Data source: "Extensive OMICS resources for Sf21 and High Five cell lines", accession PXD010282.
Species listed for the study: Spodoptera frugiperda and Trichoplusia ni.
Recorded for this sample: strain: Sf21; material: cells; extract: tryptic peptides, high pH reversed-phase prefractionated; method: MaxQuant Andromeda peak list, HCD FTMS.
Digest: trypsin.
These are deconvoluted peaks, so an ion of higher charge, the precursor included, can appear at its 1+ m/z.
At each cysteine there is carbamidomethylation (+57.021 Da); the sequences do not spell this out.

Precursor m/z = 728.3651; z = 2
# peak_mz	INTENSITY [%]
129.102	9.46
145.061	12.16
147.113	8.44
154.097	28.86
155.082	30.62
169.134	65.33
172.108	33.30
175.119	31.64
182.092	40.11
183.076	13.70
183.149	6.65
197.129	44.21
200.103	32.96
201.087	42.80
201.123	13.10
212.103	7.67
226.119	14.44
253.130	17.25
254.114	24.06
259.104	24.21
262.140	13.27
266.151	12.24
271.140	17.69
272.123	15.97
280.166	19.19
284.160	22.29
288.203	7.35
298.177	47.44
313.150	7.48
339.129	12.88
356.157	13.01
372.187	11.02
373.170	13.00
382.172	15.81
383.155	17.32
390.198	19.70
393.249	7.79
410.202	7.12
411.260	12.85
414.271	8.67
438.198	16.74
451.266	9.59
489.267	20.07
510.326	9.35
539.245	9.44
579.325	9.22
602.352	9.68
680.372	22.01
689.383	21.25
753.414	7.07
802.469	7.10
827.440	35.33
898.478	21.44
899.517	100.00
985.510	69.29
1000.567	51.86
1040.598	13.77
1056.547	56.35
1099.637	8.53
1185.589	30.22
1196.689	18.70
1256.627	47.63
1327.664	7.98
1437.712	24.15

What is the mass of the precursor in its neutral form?
1454.716 Da = 2 × (m/z − 1.00728).

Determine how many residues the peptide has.
13 amino acid residues.

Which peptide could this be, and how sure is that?
1. QAAEASAFTQYLR, firm

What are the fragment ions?
985.510 -> y(8), 1056.547 -> y(9), 1256.627 -> y(11), 182.092 -> b(2)-H2O, 827.440 -> y(6), 172.108 -> a(2), 200.103 -> b(2), 175.119 -> y(1), 1185.589 -> y(10), 254.114 -> b(3)-NH3, 680.372 -> y(5), 898.478 -> y(7), 271.140 -> b(3), 383.155 -> b(4)-NH3, 253.130 -> b(3)-H2O, 272.123 -> internal AAE, 382.172 -> b(4)-H2O, 183.076 -> b(2)-NH3, 451.266 -> y(3), 579.325 -> y(4), 1327.664 -> y(12), 288.203 -> y(2)

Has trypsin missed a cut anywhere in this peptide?
No missed sites.

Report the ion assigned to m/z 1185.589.
The ion y(10) gives the peak at m/z 1185.589; it corresponds to the last 10 residues (EASAFTQYLR), charge 1+.

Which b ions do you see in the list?
b2 and b3.

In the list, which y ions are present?
y1, y2, y3, y4, y5, y6, y7, y8, y9, y10, y11 and y12.